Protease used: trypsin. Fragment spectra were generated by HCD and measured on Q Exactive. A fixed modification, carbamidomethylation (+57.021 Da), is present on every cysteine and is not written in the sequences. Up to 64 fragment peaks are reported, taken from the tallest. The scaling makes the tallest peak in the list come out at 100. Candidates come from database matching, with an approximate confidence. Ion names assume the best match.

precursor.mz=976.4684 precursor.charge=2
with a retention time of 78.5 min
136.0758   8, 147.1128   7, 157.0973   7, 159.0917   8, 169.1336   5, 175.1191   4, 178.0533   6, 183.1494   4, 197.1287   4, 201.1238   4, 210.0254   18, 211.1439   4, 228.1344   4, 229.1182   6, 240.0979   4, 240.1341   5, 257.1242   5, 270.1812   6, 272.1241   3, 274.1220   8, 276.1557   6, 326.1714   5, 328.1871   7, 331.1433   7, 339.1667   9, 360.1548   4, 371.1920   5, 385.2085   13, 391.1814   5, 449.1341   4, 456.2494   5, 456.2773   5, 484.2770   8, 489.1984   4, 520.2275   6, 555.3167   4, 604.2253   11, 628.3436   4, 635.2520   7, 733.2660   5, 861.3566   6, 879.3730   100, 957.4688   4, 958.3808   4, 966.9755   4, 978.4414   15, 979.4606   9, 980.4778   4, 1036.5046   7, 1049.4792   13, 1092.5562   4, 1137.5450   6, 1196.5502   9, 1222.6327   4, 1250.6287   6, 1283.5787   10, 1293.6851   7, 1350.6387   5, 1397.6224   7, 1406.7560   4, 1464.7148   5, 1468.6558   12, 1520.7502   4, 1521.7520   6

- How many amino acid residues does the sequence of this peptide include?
  The peptide is 18 residues long.

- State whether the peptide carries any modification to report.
  No, nothing to report.

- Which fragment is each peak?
  y1 (147.1128) | b2 (157.0973) | internal VP-CO (169.1336) | internal VP (197.1287) | internal LD-CO (201.1238) | internal LD (229.1182) | b3 (270.1812) | y2 (276.1557) | internal VLD (328.1871) | internal PFD (360.1548) | b4 (385.2085) | y3 (391.1814) | b5 (484.2770) | internal PFDE (489.1984) | y4 (520.2275) | b6 (555.3167) | internal PFDED (604.2253) | y5 (635.2520) | internal PFDEDE (733.2660) | y7-H2O (861.3566) | y7 (879.3730) | b10-NH3 (957.4688) | y8 (978.4414) | y9 (1049.4792) | y10 (1196.5502) | y11 (1283.5787) | y12 (1397.6224) | y13 (1468.6558)

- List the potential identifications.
  GVLDVANSFAVPFDEDEK
Estimated confidence: 99%

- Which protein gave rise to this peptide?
  MPN domain-containing protein (PLOB_00027368, A0ABN8NV55), residues 48 to 65.

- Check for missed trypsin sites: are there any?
  No, none.

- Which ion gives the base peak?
  m/z 879.3730, ion y7, the last 7 residues (PFDEDEK), charge 1+.